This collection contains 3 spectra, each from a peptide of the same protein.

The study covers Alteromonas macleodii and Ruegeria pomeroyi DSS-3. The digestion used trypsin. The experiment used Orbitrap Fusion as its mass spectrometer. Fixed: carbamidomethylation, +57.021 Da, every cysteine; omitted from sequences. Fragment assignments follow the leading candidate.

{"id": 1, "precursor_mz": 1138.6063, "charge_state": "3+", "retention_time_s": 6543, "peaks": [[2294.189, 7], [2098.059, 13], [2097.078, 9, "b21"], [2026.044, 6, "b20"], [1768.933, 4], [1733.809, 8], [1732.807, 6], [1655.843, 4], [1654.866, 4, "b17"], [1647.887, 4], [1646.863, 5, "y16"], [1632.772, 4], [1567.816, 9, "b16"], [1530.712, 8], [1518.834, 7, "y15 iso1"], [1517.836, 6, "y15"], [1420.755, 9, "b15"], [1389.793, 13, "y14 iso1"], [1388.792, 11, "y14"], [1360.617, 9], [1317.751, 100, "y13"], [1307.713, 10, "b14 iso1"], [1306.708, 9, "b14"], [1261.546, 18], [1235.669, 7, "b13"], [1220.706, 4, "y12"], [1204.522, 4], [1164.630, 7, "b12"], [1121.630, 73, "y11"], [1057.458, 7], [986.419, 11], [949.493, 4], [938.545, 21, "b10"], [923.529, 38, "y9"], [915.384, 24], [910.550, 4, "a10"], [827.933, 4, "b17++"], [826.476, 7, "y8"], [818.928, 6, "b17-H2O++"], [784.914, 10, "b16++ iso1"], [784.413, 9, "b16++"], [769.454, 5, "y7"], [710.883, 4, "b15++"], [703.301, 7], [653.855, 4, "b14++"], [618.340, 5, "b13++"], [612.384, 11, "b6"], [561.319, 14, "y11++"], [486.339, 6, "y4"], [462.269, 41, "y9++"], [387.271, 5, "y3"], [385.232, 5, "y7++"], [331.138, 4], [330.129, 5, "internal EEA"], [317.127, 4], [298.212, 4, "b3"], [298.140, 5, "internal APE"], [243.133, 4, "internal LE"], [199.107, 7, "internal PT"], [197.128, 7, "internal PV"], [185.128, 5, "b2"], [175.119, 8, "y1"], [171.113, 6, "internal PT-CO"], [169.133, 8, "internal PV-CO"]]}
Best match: IALASRPTGAPEAANFSLEEAPVPTPGPGEVLVR
Probability: 99%

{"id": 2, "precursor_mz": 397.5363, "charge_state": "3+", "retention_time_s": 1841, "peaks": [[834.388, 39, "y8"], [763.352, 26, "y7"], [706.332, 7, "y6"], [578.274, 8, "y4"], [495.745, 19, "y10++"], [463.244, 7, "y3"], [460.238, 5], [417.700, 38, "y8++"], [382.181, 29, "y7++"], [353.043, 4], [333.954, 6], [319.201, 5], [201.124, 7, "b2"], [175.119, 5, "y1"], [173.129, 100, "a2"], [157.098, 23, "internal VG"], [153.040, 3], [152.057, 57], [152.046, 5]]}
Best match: TVGVAGGADKCR
Probability: 99%

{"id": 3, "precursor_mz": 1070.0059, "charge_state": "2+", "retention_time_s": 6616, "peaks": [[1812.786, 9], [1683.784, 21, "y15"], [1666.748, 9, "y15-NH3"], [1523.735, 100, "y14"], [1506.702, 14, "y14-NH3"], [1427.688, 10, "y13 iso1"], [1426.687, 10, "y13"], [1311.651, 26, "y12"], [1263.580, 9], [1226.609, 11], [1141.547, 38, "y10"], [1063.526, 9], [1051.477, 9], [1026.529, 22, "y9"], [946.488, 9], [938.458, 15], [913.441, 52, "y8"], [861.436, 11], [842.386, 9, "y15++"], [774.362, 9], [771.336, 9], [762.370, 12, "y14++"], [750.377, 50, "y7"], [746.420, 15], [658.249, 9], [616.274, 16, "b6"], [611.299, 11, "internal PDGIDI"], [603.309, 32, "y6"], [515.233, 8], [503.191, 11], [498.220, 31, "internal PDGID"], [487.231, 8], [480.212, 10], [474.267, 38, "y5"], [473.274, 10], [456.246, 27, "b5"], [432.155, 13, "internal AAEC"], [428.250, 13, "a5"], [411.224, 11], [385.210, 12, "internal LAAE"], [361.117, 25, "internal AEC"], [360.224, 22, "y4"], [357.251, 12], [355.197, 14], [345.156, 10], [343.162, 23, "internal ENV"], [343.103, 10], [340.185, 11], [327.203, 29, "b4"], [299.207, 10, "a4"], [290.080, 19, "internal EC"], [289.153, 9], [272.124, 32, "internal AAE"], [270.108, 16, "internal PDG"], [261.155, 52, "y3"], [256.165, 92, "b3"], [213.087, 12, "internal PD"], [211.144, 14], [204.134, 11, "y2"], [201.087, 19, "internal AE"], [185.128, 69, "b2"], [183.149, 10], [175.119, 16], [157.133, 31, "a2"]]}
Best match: ALAAECPDGIDIYFENVGGK
Probability: 99%

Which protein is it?
NADP-dependent oxidoreductase, L4bD family (SPO3013, Q5LP39, Ruegeria pomeroyi).

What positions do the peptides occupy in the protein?
IALASRPTGAPEAANFSLEEAPVPTPGPGEVLVR (8-41), TVGVAGGADKCR (174-185), ALAAECPDGIDIYFENVGGK (211-230).

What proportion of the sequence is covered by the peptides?
Residue count: 66 covered of 346 total (19%).